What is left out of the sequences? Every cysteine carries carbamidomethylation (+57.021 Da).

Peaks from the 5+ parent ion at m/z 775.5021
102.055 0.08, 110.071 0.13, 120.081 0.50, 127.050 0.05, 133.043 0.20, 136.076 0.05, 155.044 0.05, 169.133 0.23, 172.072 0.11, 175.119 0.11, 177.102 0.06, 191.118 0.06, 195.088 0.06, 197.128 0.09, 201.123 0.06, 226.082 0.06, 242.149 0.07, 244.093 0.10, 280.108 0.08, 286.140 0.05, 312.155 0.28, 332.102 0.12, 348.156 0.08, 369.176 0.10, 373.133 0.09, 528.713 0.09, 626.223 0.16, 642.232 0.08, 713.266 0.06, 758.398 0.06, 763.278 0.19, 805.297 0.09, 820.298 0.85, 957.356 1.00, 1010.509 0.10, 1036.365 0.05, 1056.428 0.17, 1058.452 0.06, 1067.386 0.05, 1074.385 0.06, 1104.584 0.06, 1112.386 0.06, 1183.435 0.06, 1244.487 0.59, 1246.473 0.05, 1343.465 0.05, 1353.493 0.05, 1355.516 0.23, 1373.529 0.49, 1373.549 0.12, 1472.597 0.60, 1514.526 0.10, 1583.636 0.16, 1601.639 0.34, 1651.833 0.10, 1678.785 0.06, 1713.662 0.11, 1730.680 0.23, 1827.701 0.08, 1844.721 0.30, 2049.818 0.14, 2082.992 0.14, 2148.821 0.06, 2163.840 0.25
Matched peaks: {"y1": 175.119, "y4": 626.223, "y5": 763.278, "y6": 820.298, "y7": 957.356, "y8": 1056.428, "y8^2+": 528.713, "y10": 1244.487, "y11": 1373.529, "y12": 1472.597, "y13": 1601.639, "y14": 1730.680, "y15": 1844.721, "y18": 2163.840, "b2": 172.072, "b3": 332.102, "b9": 1067.386, "b11^2+": 642.232, "b13": 1514.526, "y11-H2O": 1355.516, "y13-H2O": 1583.636, "y14-NH3": 1713.662, "y15-NH3": 1827.701, "b2-NH3": 155.044, "PV-CO internal": 169.133, "GH internal": 195.088, "PV internal": 197.128, "NE-H2O internal": 226.082, "NE internal": 244.093, "VEG internal": 286.140, "PVD internal": 312.155, "PVDG internal": 369.176, "NEE internal": 373.133, "Imm-E": 102.055, "Imm-H": 110.071, "Imm-F": 120.081, "Imm-C(cam)": 133.043, "Imm-Y": 136.076}
Ranked matches: {"GNCFCYGHASECAPVDGFNEEVEGMVHGHCMCR": "99%"}
Mods: only the fixed ones; Monoisotopic mass: 3872.4775 Da; Precursor error: -0.9 ppm; Bonds covered: 18 of 32; Residues whose order the peaks leave open: G1-N2, F4-A9, S10-E11, C12-A13, P14-V15, D16-F18, G24-M25, C30-C32

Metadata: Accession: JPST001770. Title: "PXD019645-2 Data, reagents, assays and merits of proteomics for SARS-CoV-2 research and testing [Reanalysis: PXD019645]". Enzyme used for proteolysis: trypsin. The peptides were measured on Orbitrap Fusion Lumos.